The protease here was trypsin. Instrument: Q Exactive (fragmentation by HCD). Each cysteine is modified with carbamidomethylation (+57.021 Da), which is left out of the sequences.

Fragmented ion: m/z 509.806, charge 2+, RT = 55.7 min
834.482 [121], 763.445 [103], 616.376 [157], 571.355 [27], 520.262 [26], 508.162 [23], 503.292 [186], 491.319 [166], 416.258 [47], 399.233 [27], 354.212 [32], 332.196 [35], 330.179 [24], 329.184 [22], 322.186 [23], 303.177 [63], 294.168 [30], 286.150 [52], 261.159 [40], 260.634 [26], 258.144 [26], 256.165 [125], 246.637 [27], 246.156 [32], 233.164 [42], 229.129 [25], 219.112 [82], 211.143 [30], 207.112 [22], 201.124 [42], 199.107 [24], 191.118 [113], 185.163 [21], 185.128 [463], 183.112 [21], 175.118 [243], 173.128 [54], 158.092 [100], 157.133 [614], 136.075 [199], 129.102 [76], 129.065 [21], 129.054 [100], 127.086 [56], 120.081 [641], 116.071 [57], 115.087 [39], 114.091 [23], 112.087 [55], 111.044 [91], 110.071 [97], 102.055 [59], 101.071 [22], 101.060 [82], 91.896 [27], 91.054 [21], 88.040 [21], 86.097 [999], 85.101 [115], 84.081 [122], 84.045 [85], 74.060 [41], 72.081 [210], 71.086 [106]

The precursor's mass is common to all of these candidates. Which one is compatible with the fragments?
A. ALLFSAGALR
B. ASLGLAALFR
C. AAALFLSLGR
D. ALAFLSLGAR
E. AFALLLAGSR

Candidate D, ALAFLSLGAR. How many b and y ions match? 4 for A, 3 for B, 1 for C, 10 for D and 4 for E.

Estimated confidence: 99%
Annotation: 175.118 -> y1 | 246.156 -> y2 | 303.177 -> y3 | 416.258 -> y4 | 503.292 -> y5 | 616.376 -> y6 | 763.445 -> y7 | 834.482 -> y8 | 185.128 -> b2 | 256.165 -> b3 | 158.092 -> y1-17 | 229.129 -> y2-17 | 286.150 -> y3-17 | 399.233 -> y4-17 | 157.133 -> a2 | 101.071 -> internal-GA-28 | 129.065 -> internal-GA | 173.128 -> internal-LS-28 | 183.112 -> internal-LS-18 | 191.118 -> internal-AF-28 | 201.124 -> internal-LS | 219.112 -> internal-AF | 233.164 -> internal-FL-28 | 258.144 -> internal-SLG | 261.159 -> internal-FL | 332.196 -> internal-LAF | 86.097 -> immonium L/I | 112.087 -> immonium R-17 | 120.081 -> immonium F